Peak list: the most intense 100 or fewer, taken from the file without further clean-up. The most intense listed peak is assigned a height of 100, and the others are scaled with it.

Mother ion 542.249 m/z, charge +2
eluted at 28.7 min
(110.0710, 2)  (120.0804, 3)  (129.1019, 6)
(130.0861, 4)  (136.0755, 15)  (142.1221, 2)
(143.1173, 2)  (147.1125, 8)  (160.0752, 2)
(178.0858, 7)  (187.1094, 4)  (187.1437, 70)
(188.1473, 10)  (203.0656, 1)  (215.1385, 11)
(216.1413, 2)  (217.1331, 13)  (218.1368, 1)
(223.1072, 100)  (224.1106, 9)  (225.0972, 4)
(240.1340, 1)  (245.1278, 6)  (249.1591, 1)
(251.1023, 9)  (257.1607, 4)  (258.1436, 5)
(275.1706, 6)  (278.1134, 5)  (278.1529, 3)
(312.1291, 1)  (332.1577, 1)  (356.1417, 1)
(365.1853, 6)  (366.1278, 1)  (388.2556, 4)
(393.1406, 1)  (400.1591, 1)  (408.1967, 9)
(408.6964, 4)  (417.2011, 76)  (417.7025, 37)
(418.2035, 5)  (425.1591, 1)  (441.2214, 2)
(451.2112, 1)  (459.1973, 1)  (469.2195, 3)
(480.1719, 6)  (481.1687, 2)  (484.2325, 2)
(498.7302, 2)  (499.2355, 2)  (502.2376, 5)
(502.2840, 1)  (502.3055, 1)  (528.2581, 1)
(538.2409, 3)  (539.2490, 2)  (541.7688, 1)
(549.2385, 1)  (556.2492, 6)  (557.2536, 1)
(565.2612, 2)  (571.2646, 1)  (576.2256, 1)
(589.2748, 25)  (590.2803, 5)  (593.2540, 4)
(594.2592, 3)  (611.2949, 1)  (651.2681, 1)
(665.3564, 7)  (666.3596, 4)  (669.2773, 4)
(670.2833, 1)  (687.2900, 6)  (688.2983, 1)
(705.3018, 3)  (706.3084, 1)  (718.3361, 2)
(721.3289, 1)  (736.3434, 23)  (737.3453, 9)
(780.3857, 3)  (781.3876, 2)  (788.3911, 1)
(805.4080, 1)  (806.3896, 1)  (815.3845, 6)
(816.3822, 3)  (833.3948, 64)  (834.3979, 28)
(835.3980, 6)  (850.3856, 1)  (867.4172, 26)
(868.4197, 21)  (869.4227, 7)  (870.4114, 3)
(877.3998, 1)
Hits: {"SYPFSHSMK": 0.99}
Calculated mass: 1082.4855 Da | Cleavages seen: 8 of 8 | Organism: Homo sapiens | Precursor neutral mass: 1082.483 Da
Interpreted peaks: 110.0710: immonium H, 120.0804: immonium F, 129.1019: y1-18, 130.0861: y1-17, 136.0755: immonium Y, 147.1125: y1, 217.1331: internal-PF-28, 218.1368: internal-PF-28 iso1, 223.1072: a2, 224.1106: a2 iso1, 225.0972: internal-SH, 245.1278: internal-PF, 251.1023: b2, 278.1529: y2, 312.1291: internal-SHS, 332.1577: internal-PFS, 365.1853: y3, 408.1967: y7-18^2, 408.6964: y7-18^2 iso1, 417.2011: y7^2, 417.7025: y7^2 iso1, 418.2035: y7^2 iso2, 459.1973: internal-FSHS, 469.2195: internal-PFSH, 484.2325: y4-18, 498.7302: y8^2, 499.2355: y8^2 iso1, 502.2376: y4, 556.2492: internal-PFSHS, 557.2536: internal-PFSHS iso1, 571.2646: y5-18, 589.2748: y5, 590.2803: y5 iso1, 687.2900: internal-PFSHSM, 688.2983: internal-PFSHSM iso1, 718.3361: y6-18, 736.3434: y6, 737.3453: y6 iso1, 815.3845: y7-18, 816.3822: y7-18 iso1, 833.3948: y7, 834.3979: y7 iso1, 835.3980: y7 iso2

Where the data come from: organism=Homo sapiens. Which fragmentation method? HCD.